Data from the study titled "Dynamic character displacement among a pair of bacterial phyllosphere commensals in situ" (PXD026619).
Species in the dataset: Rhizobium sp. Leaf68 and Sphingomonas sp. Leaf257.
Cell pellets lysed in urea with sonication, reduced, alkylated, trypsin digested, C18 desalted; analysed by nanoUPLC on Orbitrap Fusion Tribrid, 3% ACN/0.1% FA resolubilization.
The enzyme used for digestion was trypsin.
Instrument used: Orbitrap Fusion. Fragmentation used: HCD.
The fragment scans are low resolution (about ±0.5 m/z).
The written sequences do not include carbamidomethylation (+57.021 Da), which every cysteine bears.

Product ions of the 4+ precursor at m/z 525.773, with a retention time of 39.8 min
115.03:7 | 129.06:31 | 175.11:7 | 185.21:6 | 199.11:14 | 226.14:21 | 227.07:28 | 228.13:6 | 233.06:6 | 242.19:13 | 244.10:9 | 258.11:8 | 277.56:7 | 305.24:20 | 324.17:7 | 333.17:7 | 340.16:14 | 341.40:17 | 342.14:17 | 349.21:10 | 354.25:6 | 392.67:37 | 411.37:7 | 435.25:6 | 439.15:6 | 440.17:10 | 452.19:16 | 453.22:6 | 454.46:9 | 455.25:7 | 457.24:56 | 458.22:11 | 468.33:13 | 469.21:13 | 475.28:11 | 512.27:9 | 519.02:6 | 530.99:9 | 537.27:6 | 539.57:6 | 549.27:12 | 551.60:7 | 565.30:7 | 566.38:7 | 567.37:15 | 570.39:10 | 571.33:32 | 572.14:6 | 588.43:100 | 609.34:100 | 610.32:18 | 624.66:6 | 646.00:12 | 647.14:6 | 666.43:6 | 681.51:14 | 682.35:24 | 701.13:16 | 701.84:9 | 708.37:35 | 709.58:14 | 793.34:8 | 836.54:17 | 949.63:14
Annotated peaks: 175.11 y1 +R, 349.21 y3 +SS, 512.27 y4 +Y, 609.34 y5 +P, 305.24 y5++, 708.37 y6 +V, 836.54 y7 +K, 949.63 y8 +L, 475.28 y8++, 588.43 y10++ +PE, 392.67 y10+++, 646.00 y11++ +D, 457.24 b4, 277.56 b5++ +P, 682.35 b6 +Q, 244.10 y2-H2O, 324.17 b3-H2O, 439.15 b4-H2O, 440.17 b4-NH3, 537.27 b5-NH3, 793.34 b7-NH3, 567.37 b10-H2O++, 342.14 b3 or b6++, 458.22 b4 isotope, 610.32 y5 isotope
Call: KVNDPQQDPELKVPYSSR
Confidence in the match: very strong, 99%
Formula: C91H146N26O31; Observed mass: 2099.063 Da; Order not fixed by the main ion series: K1-D4, P9-E10